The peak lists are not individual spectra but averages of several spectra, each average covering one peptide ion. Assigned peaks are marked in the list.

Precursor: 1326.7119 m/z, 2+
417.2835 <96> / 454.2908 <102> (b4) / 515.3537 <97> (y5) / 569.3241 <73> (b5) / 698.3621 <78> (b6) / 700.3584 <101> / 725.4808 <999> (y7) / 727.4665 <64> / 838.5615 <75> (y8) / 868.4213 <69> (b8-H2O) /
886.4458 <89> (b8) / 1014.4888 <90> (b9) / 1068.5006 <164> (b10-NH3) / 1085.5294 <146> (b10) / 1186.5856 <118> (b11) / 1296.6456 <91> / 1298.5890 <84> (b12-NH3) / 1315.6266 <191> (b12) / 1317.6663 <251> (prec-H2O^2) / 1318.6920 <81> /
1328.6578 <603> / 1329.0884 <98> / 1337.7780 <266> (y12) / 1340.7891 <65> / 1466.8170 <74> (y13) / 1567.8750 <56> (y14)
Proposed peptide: QVLIDESTQATEPEC(cam)LIPLVLGVK (90%)
Mods: carbamidomethylation on C15 | Calculated monoisotopic mass: 2651.4092 Da | Cleavages seen: 11 of 23

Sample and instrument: Sample from Zea mays. Fragment ions were generated by CID.